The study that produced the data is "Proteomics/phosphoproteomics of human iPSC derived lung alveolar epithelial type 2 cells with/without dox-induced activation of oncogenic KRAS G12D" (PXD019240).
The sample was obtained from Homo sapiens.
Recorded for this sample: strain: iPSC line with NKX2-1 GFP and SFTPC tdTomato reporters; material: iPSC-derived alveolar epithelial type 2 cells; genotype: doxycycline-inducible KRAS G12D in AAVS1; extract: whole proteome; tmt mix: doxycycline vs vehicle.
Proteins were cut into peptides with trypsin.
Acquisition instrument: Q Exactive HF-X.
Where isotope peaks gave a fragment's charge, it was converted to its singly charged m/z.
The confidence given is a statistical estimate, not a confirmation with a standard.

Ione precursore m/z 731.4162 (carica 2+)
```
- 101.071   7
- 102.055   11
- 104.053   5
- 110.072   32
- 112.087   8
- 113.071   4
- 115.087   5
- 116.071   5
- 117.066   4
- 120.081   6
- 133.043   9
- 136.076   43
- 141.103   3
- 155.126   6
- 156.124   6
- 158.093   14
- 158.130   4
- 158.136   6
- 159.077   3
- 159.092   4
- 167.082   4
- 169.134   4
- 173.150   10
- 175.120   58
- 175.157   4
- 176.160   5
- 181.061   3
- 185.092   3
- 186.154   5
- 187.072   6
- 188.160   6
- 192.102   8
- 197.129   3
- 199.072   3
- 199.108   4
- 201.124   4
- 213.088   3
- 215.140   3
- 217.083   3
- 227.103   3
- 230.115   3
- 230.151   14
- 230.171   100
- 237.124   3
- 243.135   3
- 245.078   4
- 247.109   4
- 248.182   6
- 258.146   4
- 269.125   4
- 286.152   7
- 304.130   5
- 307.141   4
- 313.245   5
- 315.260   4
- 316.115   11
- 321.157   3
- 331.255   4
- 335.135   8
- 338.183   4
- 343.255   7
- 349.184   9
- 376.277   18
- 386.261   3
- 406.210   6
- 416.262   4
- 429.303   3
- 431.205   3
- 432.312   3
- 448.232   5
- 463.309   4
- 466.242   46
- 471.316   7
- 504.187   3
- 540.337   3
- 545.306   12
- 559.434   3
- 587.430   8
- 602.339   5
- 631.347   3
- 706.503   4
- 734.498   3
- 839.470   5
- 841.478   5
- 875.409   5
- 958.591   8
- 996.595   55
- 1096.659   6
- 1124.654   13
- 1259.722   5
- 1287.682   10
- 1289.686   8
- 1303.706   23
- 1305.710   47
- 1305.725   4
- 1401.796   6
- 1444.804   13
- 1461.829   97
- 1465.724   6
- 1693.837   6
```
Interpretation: [TMT6plex]-K[TMT6plex]FFDQYR [95%]
Mods: a TMT 6/10/11-plex tag on the N-terminus and a TMT 6/10/11-plex tag on K1
Intensity explained: 48%
Cleavages seen: 5 of 6
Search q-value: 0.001
Protein match: Desmoplakin (DSP, P15924)
Position in protein: 2542-2548
What each peak is: y1 175.120, y2 338.183, y3 466.242, y6 875.409, b1 587.430, b2 734.498, b4 996.595, b5 1124.654, y1-17 158.093, y2-17 321.157, y3-18 448.232, a1 559.434, a2 706.503, a5 1096.659, precursor 1461.829, Q immonium 101.071, R-17 immonium 112.087, F immonium 120.081, Y immonium 136.076, tag ion 230.171